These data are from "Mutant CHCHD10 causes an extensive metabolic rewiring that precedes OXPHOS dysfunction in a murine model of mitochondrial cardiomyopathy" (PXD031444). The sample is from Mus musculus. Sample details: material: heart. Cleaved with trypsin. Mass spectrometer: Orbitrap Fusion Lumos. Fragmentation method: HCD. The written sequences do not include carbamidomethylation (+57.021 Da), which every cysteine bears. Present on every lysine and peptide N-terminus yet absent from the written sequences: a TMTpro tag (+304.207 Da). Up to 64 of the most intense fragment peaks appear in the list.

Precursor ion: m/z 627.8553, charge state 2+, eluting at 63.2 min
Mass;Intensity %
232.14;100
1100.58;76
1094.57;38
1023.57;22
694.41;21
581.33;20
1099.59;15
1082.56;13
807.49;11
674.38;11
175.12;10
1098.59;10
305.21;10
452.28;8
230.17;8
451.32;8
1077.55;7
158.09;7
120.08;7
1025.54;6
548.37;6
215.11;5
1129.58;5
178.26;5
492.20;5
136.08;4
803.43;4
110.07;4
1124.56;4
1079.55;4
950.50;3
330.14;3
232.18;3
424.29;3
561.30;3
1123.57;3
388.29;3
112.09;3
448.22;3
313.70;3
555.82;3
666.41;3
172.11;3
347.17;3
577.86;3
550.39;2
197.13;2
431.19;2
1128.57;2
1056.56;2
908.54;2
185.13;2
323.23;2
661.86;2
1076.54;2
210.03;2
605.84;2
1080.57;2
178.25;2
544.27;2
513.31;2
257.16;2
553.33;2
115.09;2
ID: FEILTDGR
How sure: 99%
Precursor error: +1.6 ppm; Explained intensity: 50%; Bond coverage: 7 of 7; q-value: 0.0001; Taxon: Mus musculus; Neutral mass: 1253.696 Da; Order not shown by the fragments: none
Explained peaks:
| m/z | ion |
|---|---|
| 112.09 | Imm-R-NH3 |
| 120.08 | Imm-F |
| 158.09 | y1-NH3 |
| 175.12 | y1 |
| 215.11 | y2-NH3 |
| 232.14 | y2 |
| 305.21 | intact tag |
| 330.14 | y3-NH3 |
| 347.17 | y3 |
| 424.29 | a1 |
| 431.19 | y4-NH3 |
| 448.22 | y4 |
| 452.28 | b1 |
| 544.27 | y5-NH3 |
| 553.33 | a2 |
| 561.30 | y5 |
| 581.33 | b2 |
| 666.41 | a3 |
| 674.38 | y6 |
| 694.41 | b3 |
| 803.43 | y7 |
| 807.49 | b4 |
| 908.54 | b5 |
| 1023.57 | b6 |